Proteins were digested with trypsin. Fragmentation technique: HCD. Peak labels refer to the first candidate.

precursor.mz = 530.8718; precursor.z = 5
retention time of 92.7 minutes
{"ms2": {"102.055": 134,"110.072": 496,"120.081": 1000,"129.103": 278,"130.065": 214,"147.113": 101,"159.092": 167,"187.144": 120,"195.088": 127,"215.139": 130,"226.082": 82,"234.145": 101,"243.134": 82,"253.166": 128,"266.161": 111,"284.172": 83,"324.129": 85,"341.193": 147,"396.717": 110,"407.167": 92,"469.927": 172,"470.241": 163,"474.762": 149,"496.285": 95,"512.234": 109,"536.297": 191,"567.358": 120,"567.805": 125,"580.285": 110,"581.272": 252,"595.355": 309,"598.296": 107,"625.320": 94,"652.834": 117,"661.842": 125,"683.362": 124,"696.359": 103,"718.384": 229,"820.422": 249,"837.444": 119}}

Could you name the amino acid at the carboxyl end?
Lysine (K).

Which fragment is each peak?
147.113 y1+ +K
284.172 y2+ +H
341.193 y3+ +G
470.241 y4+ +E
598.296 y5+ +Q
536.297 b4+
683.362 b5+ +F
820.422 b6+ +H
474.762 b7++ +K
567.805 b8++ +W
661.842 b10++ +ST
718.384 b11++ +I
129.103 y1-H2O+
266.161 y2-H2O+
580.285 y5-H2O+
581.272 y5-NH3+
253.166 b2-NH3+
652.834 b10-H2O++
187.144 internal TI-CO
195.088 internal GH
215.139 internal TI
243.134 internal IE
324.129 internal EGH
102.055 imm. E
110.072 imm. H
120.081 imm. F
159.092 imm. W

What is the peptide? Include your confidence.
* LRHEFHKWSTIIENNFQEGHK (confidence 99%)

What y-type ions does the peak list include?
y1, y2, y3, y4 and y5.

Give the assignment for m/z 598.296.
At m/z 598.296 the ion is y5+, which denotes the last 5 residues (QEGHK), charge 1+.

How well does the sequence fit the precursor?
m/z calculated: 530.8713. Resulting error: +1.0 ppm.